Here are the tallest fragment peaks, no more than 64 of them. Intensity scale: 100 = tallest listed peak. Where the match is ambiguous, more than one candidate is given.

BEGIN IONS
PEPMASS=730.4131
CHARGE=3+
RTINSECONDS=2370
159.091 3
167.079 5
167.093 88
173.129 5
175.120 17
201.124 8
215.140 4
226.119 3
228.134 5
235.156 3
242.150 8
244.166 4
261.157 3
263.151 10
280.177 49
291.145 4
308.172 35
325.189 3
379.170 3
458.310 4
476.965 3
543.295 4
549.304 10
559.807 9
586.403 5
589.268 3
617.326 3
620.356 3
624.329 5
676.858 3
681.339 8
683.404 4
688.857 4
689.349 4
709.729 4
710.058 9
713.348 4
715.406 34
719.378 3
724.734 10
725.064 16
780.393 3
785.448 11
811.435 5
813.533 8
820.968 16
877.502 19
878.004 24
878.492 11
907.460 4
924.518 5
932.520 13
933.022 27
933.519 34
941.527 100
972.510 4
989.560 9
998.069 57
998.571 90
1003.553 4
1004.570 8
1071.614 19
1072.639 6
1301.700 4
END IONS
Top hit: H[Carbamidomethyl]LQLAIRNDEELNKLLGR, 70%; [Carbamidomethyl]-HLQLAIRNDEELNKLLGR, 20%
The site of the modification is ambiguous.
Measured neutral mass: 2188.217 Da
Fragment ions, taking the likeliest candidate: a1 = 167.093, y1 = 175.120, LN internal = 228.134, LQ internal = 242.150, a2 = 280.177, b2 = 308.172, y4 = 458.310, b4 = 549.304, b9++ = 559.807, y5 = 586.403, b5 = 620.356, b10++ = 624.329, b11++ = 688.857, parent-NH3+++ = 724.734, parent-NH3+++ 13C = 725.064, y13++ = 785.448, y7 = 813.533, y14++ = 820.968, y15++ = 877.502, y15++ 13C = 878.004, y16-H2O++ = 932.520, y16-NH3++ = 933.022, y16-NH3++ 13C = 933.519, y16++ = 941.527, y17-NH3++ = 989.560, y17++ = 998.069, y17++ 13C = 998.571, y9 = 1071.614

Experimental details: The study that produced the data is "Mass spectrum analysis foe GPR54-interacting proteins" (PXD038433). The origin of the sample is Mus musculus. The study asks how the GPCR Gpr54, activated by kisspeptin-10 (Kp-10), controls Src kinase activity in osteoclasts. Gpr54 was immunoprecipitated from RAW264.7 macrophage lysates with or without 20 minutes of Kp-10 treatment, and co-precipitated proteins, especially phosphatases, were identified by label-free mass spectrometry. Sample details: strain: RAW264.7; material: macrophage cell line whole-cell lysate; time: 20 minutes; extract: anti-Gpr54 immunoprecipitation, on-bead tryptic digest. Proteolysis: trypsin. The spectra come from Q Exactive, and fragmentation was by HCD.